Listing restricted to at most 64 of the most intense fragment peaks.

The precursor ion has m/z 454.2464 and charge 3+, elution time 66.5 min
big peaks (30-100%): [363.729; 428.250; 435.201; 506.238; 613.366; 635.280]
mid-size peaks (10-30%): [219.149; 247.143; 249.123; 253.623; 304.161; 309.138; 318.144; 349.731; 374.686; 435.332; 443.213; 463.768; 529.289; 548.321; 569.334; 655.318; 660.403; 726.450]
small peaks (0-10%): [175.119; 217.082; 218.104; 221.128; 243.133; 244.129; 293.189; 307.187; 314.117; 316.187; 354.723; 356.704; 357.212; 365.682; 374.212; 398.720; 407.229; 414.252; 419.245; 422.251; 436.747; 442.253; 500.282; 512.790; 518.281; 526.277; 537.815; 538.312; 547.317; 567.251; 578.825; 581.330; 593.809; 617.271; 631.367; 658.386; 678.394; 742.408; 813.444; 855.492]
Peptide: LRTEILEAMER
Estimated confidence: high
Next best: none
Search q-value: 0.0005
Measured neutral mass: 1359.717 Da
Order not shown by the fragments: L1-E4
Identified fragments:
  175.119 y1+
  304.161 y2+
  435.201 y3+
  218.104 y3++
  506.238 y4+
  253.623 y4++
  635.280 y5+
  318.144 y5++
  374.686 y6++
  500.282 b4+
  613.366 b5+
  307.187 b5++
  726.450 b6+
  363.729 b6++
  855.492 b7+
  428.250 b7++
  463.768 b8++
  529.289 b9++
  593.809 b10++
  617.271 y5-H2O+
  309.138 y5-H2O++
  365.682 y6-H2O++
  354.723 b6-H2O++
  419.245 b7-H2O++
  243.133 internal-EI

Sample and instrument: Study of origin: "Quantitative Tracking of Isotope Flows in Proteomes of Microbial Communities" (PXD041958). Experimental condition: organism: acid mine drainage microbial community; material: biofilm; time: time point 0; setting: laboratory bioreactor, 40 °C, aerobic. Digestion protease: trypsin. The spectra come from LTQ Orbitrap Velos, and fragmentation was by CID.